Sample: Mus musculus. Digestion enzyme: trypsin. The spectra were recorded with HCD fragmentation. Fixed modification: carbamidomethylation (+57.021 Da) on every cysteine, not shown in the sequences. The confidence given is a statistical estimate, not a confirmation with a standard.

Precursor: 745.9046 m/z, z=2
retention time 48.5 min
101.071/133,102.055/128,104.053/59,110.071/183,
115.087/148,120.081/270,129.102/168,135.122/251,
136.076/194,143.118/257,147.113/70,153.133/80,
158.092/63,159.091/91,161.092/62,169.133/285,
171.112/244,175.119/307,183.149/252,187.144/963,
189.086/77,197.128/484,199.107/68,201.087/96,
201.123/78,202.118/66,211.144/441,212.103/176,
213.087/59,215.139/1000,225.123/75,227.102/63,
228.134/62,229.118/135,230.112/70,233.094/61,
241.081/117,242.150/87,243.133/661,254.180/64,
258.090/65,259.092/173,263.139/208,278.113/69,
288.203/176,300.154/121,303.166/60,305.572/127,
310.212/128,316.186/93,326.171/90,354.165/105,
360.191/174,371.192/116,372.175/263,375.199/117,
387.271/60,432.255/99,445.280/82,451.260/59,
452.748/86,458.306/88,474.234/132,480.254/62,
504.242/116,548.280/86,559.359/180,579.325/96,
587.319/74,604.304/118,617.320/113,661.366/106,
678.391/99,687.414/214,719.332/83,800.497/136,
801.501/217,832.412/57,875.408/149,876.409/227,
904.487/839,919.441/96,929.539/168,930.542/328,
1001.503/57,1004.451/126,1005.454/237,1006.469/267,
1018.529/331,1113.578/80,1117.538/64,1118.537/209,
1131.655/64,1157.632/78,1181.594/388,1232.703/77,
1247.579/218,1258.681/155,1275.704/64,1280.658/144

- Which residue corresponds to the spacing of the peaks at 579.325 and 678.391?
  A residue mass of 99.068, that of valine (V), matches the observed gap of 99.066.

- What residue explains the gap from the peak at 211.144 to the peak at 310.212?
  The interval measures 99.068 and matches valine (V), residue mass 99.068.

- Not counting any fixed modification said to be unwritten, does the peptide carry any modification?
  No reportable modification.

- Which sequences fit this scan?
  LPVYNPEVVAAYR
P(correct): 0.99

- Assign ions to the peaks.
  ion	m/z
imm E	102.055
imm Y	136.076
y1-NH3	158.092
y1	175.119
a2	183.149
b2	211.144
int(VAA)	242.150
b3	310.212
int(PEV)	326.171
int(PVY)	360.191
y8 2+	452.748
int(PVYN)	474.234
y4	480.254
y5	579.325
b5	587.319
y6-NH3	661.366
y6	678.391
y8	904.487
y9-NH3	1001.503
y9	1018.529
y10	1181.594
y11	1280.658

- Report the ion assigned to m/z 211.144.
  Ion b2 is the peak at m/z 211.144: the first 2 residues (LP), charge 1+.

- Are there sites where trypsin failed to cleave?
  No missed sites.